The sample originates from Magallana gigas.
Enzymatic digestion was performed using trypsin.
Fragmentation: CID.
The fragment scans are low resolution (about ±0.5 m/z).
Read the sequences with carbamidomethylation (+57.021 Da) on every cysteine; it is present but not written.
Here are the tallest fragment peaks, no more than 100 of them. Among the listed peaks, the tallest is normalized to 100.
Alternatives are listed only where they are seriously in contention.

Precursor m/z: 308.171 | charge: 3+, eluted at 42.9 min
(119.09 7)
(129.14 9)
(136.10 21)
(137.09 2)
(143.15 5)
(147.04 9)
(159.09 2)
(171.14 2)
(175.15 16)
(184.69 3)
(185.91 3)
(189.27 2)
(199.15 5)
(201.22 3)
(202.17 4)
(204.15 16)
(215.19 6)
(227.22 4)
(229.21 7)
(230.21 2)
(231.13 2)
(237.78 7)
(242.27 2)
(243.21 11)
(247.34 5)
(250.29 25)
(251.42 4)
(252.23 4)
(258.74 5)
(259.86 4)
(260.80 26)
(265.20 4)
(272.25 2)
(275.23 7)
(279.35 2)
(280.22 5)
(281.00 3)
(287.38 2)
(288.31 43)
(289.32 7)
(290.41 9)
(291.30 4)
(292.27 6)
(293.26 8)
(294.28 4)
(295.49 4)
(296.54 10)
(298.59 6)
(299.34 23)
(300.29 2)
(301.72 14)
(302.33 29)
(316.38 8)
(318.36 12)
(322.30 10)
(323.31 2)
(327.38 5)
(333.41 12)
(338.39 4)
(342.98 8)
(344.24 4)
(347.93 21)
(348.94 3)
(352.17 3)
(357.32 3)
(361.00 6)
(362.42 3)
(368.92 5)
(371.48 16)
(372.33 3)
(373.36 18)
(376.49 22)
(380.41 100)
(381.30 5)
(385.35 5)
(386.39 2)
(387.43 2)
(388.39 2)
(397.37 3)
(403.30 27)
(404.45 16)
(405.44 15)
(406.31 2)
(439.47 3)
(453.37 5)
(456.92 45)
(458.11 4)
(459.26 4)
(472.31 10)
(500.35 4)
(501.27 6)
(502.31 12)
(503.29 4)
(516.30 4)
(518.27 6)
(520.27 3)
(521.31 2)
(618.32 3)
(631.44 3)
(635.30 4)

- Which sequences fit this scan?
  YKIDDIR
Confidence: 99%

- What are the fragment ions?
  Y immonium 136.10
y1 175.15
b4^2 260.80
y2 288.31
b2 292.27
p-H2O^3 302.33
b5^2 318.36
y6^2 380.41
y3 403.30
b4-H2O 502.31
b4-H2O M+1 503.29
y4 518.27
b4 520.27
y5 631.44
b5 635.30

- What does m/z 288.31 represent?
  m/z 288.31 is y2: the last 2 residues (IR), charge 1+.

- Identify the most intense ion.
  What appears at m/z 380.41 is y6^2, namely the last 6 residues (KIDDIR), charge 2+.

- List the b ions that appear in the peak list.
  b2, b4 and b5.